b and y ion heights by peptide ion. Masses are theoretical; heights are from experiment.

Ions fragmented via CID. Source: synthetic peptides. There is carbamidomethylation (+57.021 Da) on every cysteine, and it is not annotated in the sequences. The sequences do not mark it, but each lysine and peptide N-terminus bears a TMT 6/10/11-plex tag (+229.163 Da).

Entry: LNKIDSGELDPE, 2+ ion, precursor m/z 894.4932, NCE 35
- 658.385	10 "b8++"
- 659.288	1 "y6"
- 714.927	8 "b9++"
- 772.440	100 "b10++"
- 820.967	3 "b11++"
- 1042.666	3 "b5"
- 1543.873	3 "b10"

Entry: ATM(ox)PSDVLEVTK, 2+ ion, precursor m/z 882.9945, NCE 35
- 376.276	17 "y1"
- 402.255	33 "b2"
- 477.323	33 "y2"
- 549.290	33 "b3"
- 576.392	50 "y3"
- 705.434	17 "y4"
- 818.518	33 "y5"
- 848.402	50 "b6"
- 917.587	100 "y6"
- 1189.597	17 "b9"
- 1216.699	100 "y9"

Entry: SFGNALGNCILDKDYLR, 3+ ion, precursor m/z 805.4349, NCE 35
- 288.203	2 "y2"
- 317.202	4 "b1"
- 451.266	52 "y3"
- 462.279	42 "y5++"
- 464.271	5 "b2"
- 519.793	5 "y6++"
- 521.292	5 "b3"
- 566.293	4 "y4"
- 635.335	13 "b4"
- 706.372	23 "b5"
- 712.892	6 "y9++"
- 769.914	17 "y10++"
- 798.424	1 "y11++"
- 819.456	15 "b6"
- 854.966	3 "y12++"
- 876.478	7 "b7"
- 890.485	6 "y13++"
- 923.551	11 "y5"
- 925.006	10 "b13++"
- 947.506	3 "y14++"
- 976.017	6 "y15++"
- 982.519	100 "b14++"
- 990.521	8 "b8"
- 1038.578	7 "y6"
- 1049.551	11 "y16++"
- 1064.051	4 "b15++"
- 1120.593	15 "b16++"
- 1150.551	4 "b9"
- 1151.662	11 "y7"
- 1263.635	3 "b10"
- 1264.746	5 "y8"
- 1376.719	2 "b11"
- 1491.746	16 "b12"
- 1595.841	1 "y11"

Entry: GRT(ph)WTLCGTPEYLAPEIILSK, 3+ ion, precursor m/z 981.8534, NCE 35
- 376.276	12 "y1"
- 401.784	1 "y5++"
- 443.293	2 "b2"
- 456.221	1 "b5++"
- 463.308	14 "y2"
- 514.831	3 "y7++"
- 550.350	2 "y8++"
- 576.392	16 "y3"
- 592.778	2 "b7++"
- 606.892	1 "y9++"
- 621.289	2 "b8++"
- 624.307	2 "b3"
- 671.812	3 "b9++"
- 688.424	3 "y10++"
- 689.476	16 "y4"
- 720.339	3 "b10++"
- 784.860	8 "b11++"
- 801.471	6 "y12++"
- 802.560	10 "y5"
- 810.386	4 "b4"
- 851.995	3 "y13++"
- 866.392	13 "b12++"
- 880.506	2 "y14++"
- 911.434	5 "b5"
- 922.934	23 "b13++"
- 931.603	6 "y6"
- 958.452	41 "b14++"
- 960.521	14 "y15++"
- 1006.979	3 "b15++"
- 1017.063	5 "y16++"
- 1024.518	5 "b6"
- 1028.655	100 "y7"
- 1071.500	8 "b16++"
- 1099.692	25 "y8"
- 1128.042	13 "b17++"
- 1160.627	5 "y18++"
- 1184.548	14 "b7"
- 1212.776	10 "y9"
- 1241.570	14 "b8"
- 1284.642	5 "b20++"
- 1342.618	4 "b9"
- 1375.840	6 "y10"
- 1504.882	2 "y11"
- 1568.713	1 "b11"
- 1601.935	7 "y12"
- 1844.860	1 "b13"
- 1915.897	2 "b14"

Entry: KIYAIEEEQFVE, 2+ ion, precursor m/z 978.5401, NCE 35
- 587.428	4 "b1"
- 588.873	4 "b6++"
- 653.395	8 "b7++"
- 700.512	3 "b2"
- 717.916	17 "b8++"
- 781.945	83 "b9++"
- 855.479	100 "b10++"
- 863.576	4 "b3"
- 905.014	62 "b11++"
- 934.613	4 "b4"
- 1047.697	7 "b5"
- 1176.739	4 "b6"
- 1256.568	1 "y10"
- 1305.782	3 "b7"
- 1369.652	1 "y11"
- 1434.824	5 "b8"
- 1562.883	2 "b9"

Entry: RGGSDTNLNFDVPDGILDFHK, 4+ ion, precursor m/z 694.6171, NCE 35
- 257.171	21 "y2++"
- 330.705	34 "y3++"
- 351.690	54 "b5++"
- 376.276	46 "y1"
- 386.271	1 "b1"
- 388.219	12 "y4++"
- 402.214	1 "b6++"
- 424.238	3 "y9+++"
- 443.293	1 "b2"
- 444.761	17 "y5++"
- 459.236	25 "b7++"
- 495.603	2 "y11+++"
- 500.314	1 "b3"
- 513.335	48 "y2"
- 515.778	28 "b8++"
- 529.813	55 "y7++"
- 572.799	39 "b9++"
- 582.640	2 "y13+++"
- 587.346	5 "b4"
- 635.853	88 "y9++"
- 646.333	29 "b10++"
- 658.349	1 "y15+++"
- 660.403	21 "y3"
- 685.388	45 "y10++"
- 702.373	8 "b5"
- 703.847	100 "b11++"
- 742.901	23 "y11++"
- 753.381	46 "b12++"
- 759.385	1 "y18+++"
- 775.430	26 "y4"
- 800.731	18 "b20+++"
- 801.907	6 "b13++"
- 803.421	2 "b6"
- 816.435	17 "y12++"
- 859.421	45 "b14++"
- 873.457	28 "y13++"
- 887.932	23 "b15++"
- 888.514	42 "y5"
- 917.464	5 "b7"
- 929.999	6 "y14++"
- 944.474	34 "b16++"
- 1001.598	9 "y6"
- 1030.548	6 "b8"
- 1037.544	18 "y16++"
- 1058.620	68 "y7"
- 1132.063	16 "b19++"
- 1144.591	3 "b9"
- 1173.646	2 "y8"
- 1270.699	6 "y9"
- 1406.686	4 "b11"
- 1505.755	4 "b12"

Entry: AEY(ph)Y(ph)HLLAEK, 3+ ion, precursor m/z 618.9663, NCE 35
- 301.207	2 "b1"
- 376.276	30 "y1"
- 401.765	1 "y5++"
- 430.250	3 "b2"
- 470.295	2 "y6++"
- 505.318	35 "y2"
- 527.188	95 "b5++"
- 576.355	81 "y3"
- 583.730	100 "b6++"
- 591.810	12 "y7++"
- 640.272	56 "b7++"
- 673.280	1 "b3"
- 675.790	38 "b8++"
- 689.440	69 "y4"
- 713.325	3 "y8++"
- 740.312	20 "b9++"
- 802.524	17 "y5"
- 916.309	4 "b4"
- 1053.368	6 "b5"

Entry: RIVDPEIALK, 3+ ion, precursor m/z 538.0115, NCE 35
- 299.716	1 "b3++"
- 357.229	100 "b4++"
- 376.276	3 "y1"
- 450.292	1 "y6++"
- 470.277	5 "b6++"
- 489.360	3 "y2"
- 526.819	4 "b7++"
- 560.397	4 "y3"
- 562.337	5 "b8++"
- 618.879	2 "b9++"
- 673.481	2 "y4"
- 713.451	2 "b4"
- 899.576	28 "y6"

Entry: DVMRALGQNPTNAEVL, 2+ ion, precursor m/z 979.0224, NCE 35
- 345.197	4 "b1"
- 444.266	1 "b2"
- 575.306	1 "b3"
- 607.829	3 "b9++"
- 656.356	3 "b10++"
- 691.873	1 "y13++"
- 706.880	3 "b11++"
- 731.407	2 "b4"
- 743.393	4 "y7"
- 763.901	27 "b12++"
- 799.420	16 "b13++"
- 802.444	2 "b5"
- 857.436	2 "y8"
- 863.941	100 "b14++"
- 913.475	60 "b15++"
- 915.528	11 "b6"
- 1100.608	8 "b8"
- 1214.651	16 "b9"
- 1382.739	2 "y13"
- 1412.752	2 "b11"
- 1513.779	1 "y14"
- 1526.795	1 "b12"
- 1597.832	1 "b13"
- 1612.848	3 "y15"

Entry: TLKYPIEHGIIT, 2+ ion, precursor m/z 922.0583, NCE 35
- 540.314	3 "y5"
- 587.884	5 "b6++"
- 652.405	15 "b7++"
- 720.934	25 "b8++"
- 749.445	71 "b9++"
- 782.441	1 "y7"
- 801.560	7 "b3"
- 805.987	100 "b10++"
- 862.529	53 "b11++"
- 879.493	4 "y8"
- 964.623	10 "b4"
- 1042.557	3 "y9"
- 1174.760	7 "b6"
- 1303.803	11 "b7"

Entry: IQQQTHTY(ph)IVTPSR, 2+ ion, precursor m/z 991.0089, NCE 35
- 343.254	18 "b1"
- 359.204	51 "y3"
- 458.220	2 "y7++"
- 460.251	41 "y4"
- 471.313	31 "b2"
- 533.796	23 "b7++"
- 559.320	22 "y5"
- 599.371	16 "b3"
- 627.798	3 "y10++"
- 655.311	7 "b8++"
- 672.404	20 "y6"
- 691.827	1 "y11++"
- 711.853	15 "b9++"
- 727.430	40 "b4"
- 761.387	10 "b10++"
- 811.911	25 "b11++"
- 819.885	7 "y13++"
- 828.478	25 "b5"
- 860.437	5 "b12++"
- 903.953	14 "b13++"
- 915.434	21 "y7"
- 965.537	35 "b6"
- 1016.481	25 "y8"
- 1066.584	11 "b7"
- 1153.540	30 "y9"
- 1254.588	39 "y10"
- 1309.614	9 "b8"
- 1422.698	27 "b9"
- 1510.705	100 "y12"
- 1521.766	31 "b10"
- 1622.814	28 "b11"
- 1638.764	1 "y13"
- 1806.899	6 "b13"

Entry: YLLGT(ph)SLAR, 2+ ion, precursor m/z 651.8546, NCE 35
- 246.156	8 "y2"
- 342.657	1 "y6++"
- 359.240	14 "y3"
- 393.234	20 "b1"
- 399.199	1 "y7++"
- 446.272	100 "y4"
- 455.742	1 "y8++"
- 506.318	32 "b2"
- 619.402	68 "b3"
- 627.286	6 "y5"
- 676.423	6 "b4"
- 684.308	8 "y6"
- 797.392	11 "y7"
- 857.437	3 "b5"
- 910.476	7 "y8"
- 944.469	8 "b6"
- 1057.553	9 "b7"
- 1128.590	11 "b8"

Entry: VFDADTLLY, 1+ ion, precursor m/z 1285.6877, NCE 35
- 476.307	3 "b2"
- 591.334	32 "b3"
- 662.371	7 "b4"
- 777.398	55 "b5"
- 878.446	32 "b6"
- 991.530	75 "b7"
- 1104.614	100 "b8"